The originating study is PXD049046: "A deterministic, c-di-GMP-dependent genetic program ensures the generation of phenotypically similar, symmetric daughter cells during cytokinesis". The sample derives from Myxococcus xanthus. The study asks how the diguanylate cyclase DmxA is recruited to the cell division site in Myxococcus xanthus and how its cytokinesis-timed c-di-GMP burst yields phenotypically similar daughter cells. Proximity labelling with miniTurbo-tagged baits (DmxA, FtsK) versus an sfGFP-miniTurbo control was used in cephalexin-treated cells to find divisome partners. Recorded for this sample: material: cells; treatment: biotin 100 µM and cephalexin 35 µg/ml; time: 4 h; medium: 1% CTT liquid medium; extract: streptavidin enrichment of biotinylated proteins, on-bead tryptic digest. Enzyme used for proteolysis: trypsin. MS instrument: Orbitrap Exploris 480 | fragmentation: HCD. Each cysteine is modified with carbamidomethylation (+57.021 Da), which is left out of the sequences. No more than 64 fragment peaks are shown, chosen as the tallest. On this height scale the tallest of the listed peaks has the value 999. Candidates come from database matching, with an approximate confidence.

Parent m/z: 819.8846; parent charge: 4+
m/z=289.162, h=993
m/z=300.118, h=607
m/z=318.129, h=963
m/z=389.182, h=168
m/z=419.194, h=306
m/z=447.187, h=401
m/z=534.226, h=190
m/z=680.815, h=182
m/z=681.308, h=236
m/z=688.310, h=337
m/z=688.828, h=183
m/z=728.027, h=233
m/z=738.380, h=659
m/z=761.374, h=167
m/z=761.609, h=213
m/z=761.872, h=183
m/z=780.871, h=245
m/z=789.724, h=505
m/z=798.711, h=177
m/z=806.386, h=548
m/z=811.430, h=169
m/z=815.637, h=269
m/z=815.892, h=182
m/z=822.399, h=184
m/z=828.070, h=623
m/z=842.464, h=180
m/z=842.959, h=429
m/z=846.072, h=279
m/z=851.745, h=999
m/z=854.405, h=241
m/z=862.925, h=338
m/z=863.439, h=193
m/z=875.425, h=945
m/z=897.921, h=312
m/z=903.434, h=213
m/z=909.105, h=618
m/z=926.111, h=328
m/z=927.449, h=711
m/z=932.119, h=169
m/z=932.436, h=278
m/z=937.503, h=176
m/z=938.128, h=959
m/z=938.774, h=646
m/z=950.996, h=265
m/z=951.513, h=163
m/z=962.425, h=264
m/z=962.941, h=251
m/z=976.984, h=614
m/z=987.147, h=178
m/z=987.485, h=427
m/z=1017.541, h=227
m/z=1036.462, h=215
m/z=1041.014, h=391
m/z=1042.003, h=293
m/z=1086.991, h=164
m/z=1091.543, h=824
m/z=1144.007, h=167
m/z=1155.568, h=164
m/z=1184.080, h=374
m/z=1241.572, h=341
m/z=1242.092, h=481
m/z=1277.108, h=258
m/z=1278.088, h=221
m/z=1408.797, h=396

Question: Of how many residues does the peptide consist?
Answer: It has 30 residues.

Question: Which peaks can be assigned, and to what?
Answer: 851.745 [y(23)+++], 289.162 [y(2)], 318.129 [b(3)], 938.128 [y(26)+++], 875.425 [y(24)+++], 1091.543 [y(19)++], 927.449 [y(16)++], 828.070 [y(22)+++], 909.105 [y(25)+++], 976.984 [y(17)++], 300.118 [b(3)-H2O], 806.386 [y(14)++], 789.724 [y(21)+++], 987.485 [y(27)+++ 13C], 447.187 [b(4)-H2O], 1041.014 [y(18)++], 1184.080 [y(21)++], 1241.572 [y(22)++], 862.925 [y(15)++], 815.637 [precursor-NH3++++], 1277.108 [y(23)++], 854.405 [y(15)-NH3++], 728.027 [y(19)+++], 534.226 [b(5)-H2O], 815.892 [precursor-NH3++++ 13C], 987.147 [y(27)+++], 1155.568 [y(20)++]

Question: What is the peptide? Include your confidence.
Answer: SETFSTAADGQTQVEIHVLQGEREMAGDNR, 99%

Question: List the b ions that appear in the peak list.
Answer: b3.

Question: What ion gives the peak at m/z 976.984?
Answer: At m/z 976.984 the ion is y(17)++, which denotes the last 17 residues (VEIHVLQGEREMAGDNR), charge 2+.

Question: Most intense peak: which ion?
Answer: What appears at m/z 851.745 is y(23)+++, namely the last 23 residues (ADGQTQVEIHVLQGEREMAGDNR), charge 3+.

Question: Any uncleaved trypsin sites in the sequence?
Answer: The chain stayed uncut after R23, which makes 1.